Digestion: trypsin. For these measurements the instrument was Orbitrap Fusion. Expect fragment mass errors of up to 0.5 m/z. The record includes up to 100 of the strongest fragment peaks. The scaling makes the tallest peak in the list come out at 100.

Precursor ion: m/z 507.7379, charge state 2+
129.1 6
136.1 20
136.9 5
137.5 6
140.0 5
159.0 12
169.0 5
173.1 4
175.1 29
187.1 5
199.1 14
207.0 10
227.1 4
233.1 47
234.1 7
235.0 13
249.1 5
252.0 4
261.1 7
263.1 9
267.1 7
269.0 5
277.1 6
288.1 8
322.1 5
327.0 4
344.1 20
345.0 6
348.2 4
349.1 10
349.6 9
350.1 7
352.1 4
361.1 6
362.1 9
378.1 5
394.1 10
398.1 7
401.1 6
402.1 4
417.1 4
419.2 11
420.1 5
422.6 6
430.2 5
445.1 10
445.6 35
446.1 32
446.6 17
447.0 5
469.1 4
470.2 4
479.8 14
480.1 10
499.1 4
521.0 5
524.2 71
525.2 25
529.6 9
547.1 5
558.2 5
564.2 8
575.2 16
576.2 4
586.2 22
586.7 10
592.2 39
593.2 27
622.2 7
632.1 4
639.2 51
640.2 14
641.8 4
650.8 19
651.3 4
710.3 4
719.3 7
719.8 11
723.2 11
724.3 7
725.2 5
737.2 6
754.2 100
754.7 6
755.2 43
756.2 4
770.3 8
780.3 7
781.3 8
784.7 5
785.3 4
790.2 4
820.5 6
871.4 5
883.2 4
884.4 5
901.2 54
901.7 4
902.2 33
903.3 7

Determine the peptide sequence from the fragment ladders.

Since the precursor at m/z 507.7379 has charge 2+, its neutral mass is 1013.461 Da.

y series (read from the C-terminus; start 19.018, water plus a proton):
y1 175.1: +156.1 = R
y2 361.1: +186.0 = W
y3 524.2: +163.1 = Y
y4 639.2: +115.0 = D
y5 754.2: +115.0 = D
y6 901.2: +147.0 = F
Remaining mass between the last y ion and MH+: 113.3 = L/I

LFDDYWR matches; calculated mass 1013.461 Da. The masses do not tell L from I, so that choice is not read from the ladders.

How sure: 99%
Fragment ions: 136.1 -> imm(Y), 159.0 -> imm(W), 175.1 -> y1+, 233.1 -> a2+, 261.1 -> b2+, 344.1 -> y2-NH3+, 348.2 -> a3+, 361.1 -> y2+, 524.2 -> y3+, 525.2 -> y3+ M+1, 639.2 -> y4+, 640.2 -> y4+ M+1, 754.2 -> y5+, 901.2 -> y6+